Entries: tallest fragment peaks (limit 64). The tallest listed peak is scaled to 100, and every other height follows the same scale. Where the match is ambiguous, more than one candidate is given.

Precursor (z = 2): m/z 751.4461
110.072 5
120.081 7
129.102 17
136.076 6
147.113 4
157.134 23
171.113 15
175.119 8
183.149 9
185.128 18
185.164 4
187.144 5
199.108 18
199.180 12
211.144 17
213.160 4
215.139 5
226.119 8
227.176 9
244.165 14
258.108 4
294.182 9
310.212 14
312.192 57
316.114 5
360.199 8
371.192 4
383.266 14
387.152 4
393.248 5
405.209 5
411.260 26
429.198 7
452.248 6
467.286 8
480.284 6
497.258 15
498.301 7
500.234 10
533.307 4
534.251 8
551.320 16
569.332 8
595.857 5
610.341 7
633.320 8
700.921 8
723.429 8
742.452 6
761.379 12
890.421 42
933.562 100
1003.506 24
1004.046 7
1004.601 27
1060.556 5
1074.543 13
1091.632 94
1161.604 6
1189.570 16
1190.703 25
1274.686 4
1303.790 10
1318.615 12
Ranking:
* TPLVSAPILIHGQR [99%]
Mods: none
Chemical formula: C68H116N20O18
Error: +0.0 ppm
Share of listed intensity explained: 64%
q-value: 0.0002
From protein: DNA gyrase subunit B (gyrB, A0ABX6EFU8)
Measured neutral mass: 1500.878 Da
Residues whose order the peaks leave open: P7-I8, G12-Q13
Identified fragments: 110.072: immonium H, 171.113: a(2), 175.119: y(1), 183.149: internal PL-CO, 185.164: internal LV-CO, 199.108: b(2), 199.180: internal IL-CO, 211.144: internal PL, 213.160: internal LV, 227.176: internal IL, 294.182: b(3)-H2O, 310.212: internal PLV, 312.192: b(3), 360.199: y(3), 383.266: a(4), 393.248: b(4)-H2O, 411.260: b(4), 467.286: y(8)++, 480.284: b(5)-H2O, 497.258: y(4), 551.320: b(6)-H2O, 569.332: b(6), 595.857: y(11)++, 610.341: y(5), 700.921: y(13)++, 723.429: y(6), 933.562: y(8), 1004.601: y(9), 1091.632: y(10), 1190.703: y(11), 1303.790: y(12)

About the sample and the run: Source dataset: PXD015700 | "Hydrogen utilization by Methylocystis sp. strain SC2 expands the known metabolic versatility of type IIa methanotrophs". The sample was sourced from Methylocystis hydrogenophila. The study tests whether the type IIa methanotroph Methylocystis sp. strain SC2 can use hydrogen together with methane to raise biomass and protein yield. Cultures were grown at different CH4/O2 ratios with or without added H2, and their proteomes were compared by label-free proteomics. The sample: strain: SC2; material: cells. The sample was digested using trypsin. Spectrometer: Q Exactive.